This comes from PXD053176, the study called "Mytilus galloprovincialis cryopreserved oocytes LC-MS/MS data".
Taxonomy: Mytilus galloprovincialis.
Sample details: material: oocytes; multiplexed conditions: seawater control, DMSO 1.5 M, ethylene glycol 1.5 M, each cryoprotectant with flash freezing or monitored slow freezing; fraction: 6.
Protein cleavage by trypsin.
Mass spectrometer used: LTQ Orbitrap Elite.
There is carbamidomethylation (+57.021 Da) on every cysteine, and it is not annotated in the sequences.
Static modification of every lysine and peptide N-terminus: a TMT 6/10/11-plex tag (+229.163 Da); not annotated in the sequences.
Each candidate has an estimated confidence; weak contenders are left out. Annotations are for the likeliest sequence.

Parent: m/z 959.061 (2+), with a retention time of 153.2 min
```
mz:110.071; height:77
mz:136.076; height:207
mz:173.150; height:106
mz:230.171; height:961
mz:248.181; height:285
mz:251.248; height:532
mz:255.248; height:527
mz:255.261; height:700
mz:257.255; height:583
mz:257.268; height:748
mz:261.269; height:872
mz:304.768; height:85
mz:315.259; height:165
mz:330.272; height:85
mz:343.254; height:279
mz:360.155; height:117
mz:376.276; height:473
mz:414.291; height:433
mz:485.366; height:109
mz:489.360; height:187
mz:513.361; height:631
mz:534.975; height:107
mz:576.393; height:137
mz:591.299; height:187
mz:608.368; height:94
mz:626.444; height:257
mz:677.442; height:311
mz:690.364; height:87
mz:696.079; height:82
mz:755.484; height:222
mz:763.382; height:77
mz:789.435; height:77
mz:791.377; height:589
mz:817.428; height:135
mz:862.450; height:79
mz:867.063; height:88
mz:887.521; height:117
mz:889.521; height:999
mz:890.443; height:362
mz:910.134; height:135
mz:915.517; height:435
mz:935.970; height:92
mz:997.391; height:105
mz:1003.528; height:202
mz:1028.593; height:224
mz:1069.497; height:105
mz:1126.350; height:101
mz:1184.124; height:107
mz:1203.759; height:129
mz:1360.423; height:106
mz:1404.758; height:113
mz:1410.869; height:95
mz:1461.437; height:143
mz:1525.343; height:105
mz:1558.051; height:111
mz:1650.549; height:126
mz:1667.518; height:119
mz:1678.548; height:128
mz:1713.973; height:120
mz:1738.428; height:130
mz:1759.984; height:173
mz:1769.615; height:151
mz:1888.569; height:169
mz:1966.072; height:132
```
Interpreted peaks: y1 (376.276); y2 (489.360); y3 (576.393); y4 (677.442); y6 (889.521); y10 (1404.758); b1 (343.254); b2 (414.291); b3 (513.361); b4 (626.444); b5 (755.484); b6 (915.517); b7 (1028.593); a1 (315.259); a3 (485.366); a6 (887.521); tag ion (230.171)
Candidate peptides:
1. LAVIECIPDTSLK, probability 99%
Modified residues: only the fixed ones
Molecular formula: C80[13C]8H151N17[15N]2O25S
Monoisotopic mass: 1916.1058 Da
Intensity explained: 38%
Source protein: Thioredoxin domain-containing protein (MGAL_10B036337, A0A8B6BLQ8)
Taxon: Mytilus galloprovincialis